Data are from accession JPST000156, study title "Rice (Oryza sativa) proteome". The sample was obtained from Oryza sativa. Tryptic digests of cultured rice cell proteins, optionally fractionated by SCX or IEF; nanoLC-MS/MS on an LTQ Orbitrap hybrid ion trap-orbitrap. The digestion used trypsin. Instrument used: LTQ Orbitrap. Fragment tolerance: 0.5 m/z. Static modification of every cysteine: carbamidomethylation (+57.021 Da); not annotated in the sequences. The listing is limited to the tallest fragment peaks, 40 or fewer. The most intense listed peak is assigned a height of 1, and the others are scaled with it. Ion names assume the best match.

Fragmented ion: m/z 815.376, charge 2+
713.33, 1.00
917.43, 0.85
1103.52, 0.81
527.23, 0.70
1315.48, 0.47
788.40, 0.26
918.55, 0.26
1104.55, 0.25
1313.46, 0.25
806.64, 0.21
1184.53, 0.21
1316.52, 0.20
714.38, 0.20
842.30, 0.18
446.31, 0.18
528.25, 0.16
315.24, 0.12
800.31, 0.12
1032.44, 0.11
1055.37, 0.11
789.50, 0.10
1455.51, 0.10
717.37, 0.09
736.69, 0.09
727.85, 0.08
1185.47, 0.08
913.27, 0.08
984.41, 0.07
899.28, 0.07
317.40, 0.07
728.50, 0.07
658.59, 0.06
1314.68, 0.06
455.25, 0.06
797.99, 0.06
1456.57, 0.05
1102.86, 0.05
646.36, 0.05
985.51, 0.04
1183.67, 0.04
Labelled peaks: y4 (446.31); y6 +AE (646.36); y7 +A (717.37); y8 +A (788.40); y9 +E (917.43); y10 +D (1032.44); y11 +A (1103.52); y13 +PD (1315.48); y13 2+ (658.59); y14 2+ +R (736.69); b3 +SAR (315.24); b5 +PD (527.23); b7 +AD (713.33); b8 +E (842.30); b9 +A (913.27); b10 +A (984.41); b11 +A (1055.37); b12 +E (1184.53); b13 +E (1313.46); b15 +AA (1455.51); b15 2+ (728.50); y9-H2O (899.28); prec-H2O 2+ (806.64); b5 isotope (528.25); b7 isotope (714.38); y8 isotope (789.50); y9 isotope (918.55); b10 isotope (985.51); y11 isotope (1104.55); b12 isotope (1185.47); y13 isotope (1316.52); b15 isotope (1456.57)
Call: SARPDADEAAAEEAAR
How sure: 99%
Other contenders: -
Theoretical neutral mass: 1628.7390 Da; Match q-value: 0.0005; Neutral mass: 1628.737 Da; Residues the ladder does not order: S1-A2, P4-D5